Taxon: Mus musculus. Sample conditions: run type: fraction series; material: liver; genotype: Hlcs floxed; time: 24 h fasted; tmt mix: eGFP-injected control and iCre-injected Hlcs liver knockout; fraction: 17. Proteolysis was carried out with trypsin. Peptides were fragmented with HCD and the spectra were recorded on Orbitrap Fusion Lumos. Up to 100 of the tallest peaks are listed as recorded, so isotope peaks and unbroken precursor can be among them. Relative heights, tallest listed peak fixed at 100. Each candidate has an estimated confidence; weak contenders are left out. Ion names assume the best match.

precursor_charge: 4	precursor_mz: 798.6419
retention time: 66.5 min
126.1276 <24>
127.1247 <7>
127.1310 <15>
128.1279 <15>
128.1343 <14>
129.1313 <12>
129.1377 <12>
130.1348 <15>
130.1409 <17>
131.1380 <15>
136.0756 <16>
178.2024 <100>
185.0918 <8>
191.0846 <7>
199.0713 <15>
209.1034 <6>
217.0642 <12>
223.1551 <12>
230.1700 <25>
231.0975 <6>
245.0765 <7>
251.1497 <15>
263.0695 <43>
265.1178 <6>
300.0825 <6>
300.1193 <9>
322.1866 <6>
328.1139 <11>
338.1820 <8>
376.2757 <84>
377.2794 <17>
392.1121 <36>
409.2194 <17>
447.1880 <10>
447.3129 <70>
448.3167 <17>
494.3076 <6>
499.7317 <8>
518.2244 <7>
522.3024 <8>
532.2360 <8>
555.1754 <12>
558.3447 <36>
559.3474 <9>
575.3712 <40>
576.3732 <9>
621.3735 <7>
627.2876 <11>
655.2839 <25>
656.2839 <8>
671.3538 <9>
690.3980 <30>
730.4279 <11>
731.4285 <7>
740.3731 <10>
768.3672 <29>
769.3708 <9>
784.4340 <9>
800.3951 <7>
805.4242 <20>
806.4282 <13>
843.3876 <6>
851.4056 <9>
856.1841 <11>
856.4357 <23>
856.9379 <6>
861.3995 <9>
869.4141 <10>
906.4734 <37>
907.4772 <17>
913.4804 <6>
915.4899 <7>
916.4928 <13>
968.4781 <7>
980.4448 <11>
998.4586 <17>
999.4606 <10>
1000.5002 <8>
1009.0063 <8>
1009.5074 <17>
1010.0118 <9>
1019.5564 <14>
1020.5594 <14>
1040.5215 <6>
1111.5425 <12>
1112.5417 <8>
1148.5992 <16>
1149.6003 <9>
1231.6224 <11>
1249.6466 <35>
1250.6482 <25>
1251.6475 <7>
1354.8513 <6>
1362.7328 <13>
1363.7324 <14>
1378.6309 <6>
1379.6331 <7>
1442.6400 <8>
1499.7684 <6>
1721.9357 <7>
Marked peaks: 376.2757 -> y(1) +K[TMT6plex], 447.3129 -> y(2) +A, 575.3712 -> y(3) +Q, 690.3980 -> y(4) +D, 805.4242 -> y(5) +D, 906.4734 -> y(6) +T, 1019.5564 -> y(7) +L, 1148.5992 -> y(8) +E, 1249.6466 -> y(9) +T, 1362.7328 -> y(10) +L, 1009.0063 -> y(16)(2+), 263.0695 -> b(2) +M[Oxidation]D, 392.1121 -> b(3) +E, 555.1754 -> b(4) +Y, 558.3447 -> y(3)-NH3, 1000.5002 -> y(16)-NH3(2+), 199.0713 -> b(2)-CH4SO, 328.1139 -> b(3)-CH4SO, 861.3995 -> b(8)-CH4SO, 998.4586 -> b(9)-CH4SO, 1111.5425 -> b(10)-CH4SO, 185.0918 -> PS internal, 209.1034 -> AH internal, 223.1551 -> LH-CO internal, 231.0975 -> TE internal, 245.0765 -> DE internal, 251.1497 -> LH internal, 322.1866 -> AHL internal, 338.1820 -> SLH internal, 409.2194 -> ASLH internal, 447.1880 -> PSFD internal, 518.2244 -> PSFDA internal, 655.2839 -> PSFDAH internal, 136.0756 -> Imm-Y, 230.1700 -> cleaved tag, 126.1276 -> reporter ion, 127.1247 -> reporter ion, 127.1310 -> reporter ion, 128.1279 -> reporter ion, 128.1343 -> reporter ion, 129.1313 -> reporter ion, 129.1377 -> reporter ion, 130.1348 -> reporter ion, 130.1409 -> reporter ion, 131.1380 -> reporter ion, 377.2794 -> y(1) iso1, 448.3167 -> y(2) iso1, 559.3474 -> y(3)-NH3 iso1, 576.3732 -> y(3) iso1, 656.2839 -> PSFDAH internal iso1, 806.4282 -> y(5) iso1, 907.4772 -> y(6) iso1, 999.4606 -> b(9)-CH4SO iso1, 1009.5074 -> y(16)(2+) iso1, 1010.0118 -> y(16)(2+) iso2, 1020.5594 -> y(7) iso1, 1112.5417 -> b(10)-CH4SO iso1, 1149.6003 -> y(8) iso1, 1250.6482 -> y(9) iso1, 1251.6475 -> y(9) iso2, 1363.7324 -> y(10) iso1
Best match: M[Oxidation]DEYVASLHLPSFDAHLTELTDDQAK[TMT6plex]
Confidence: confident
Modified residues: oxidation on M1 and a TMT 6/10/11-plex tag on K26
Molecular formula: C137[13C]4H216N33[15N]O48S
Theoretical neutral mass: 3190.5332 Da
Error: +1.7 ppm
Share of listed intensity explained: 71%
Protein match: S-adenosylhomocysteine hydrolase-like protein 1 (Ahcyl1, Q80SW1)
Location: 488-513
Taxon: Mus musculus
Residues the ladder does not order: M1-D2, V5-L10, P11-H16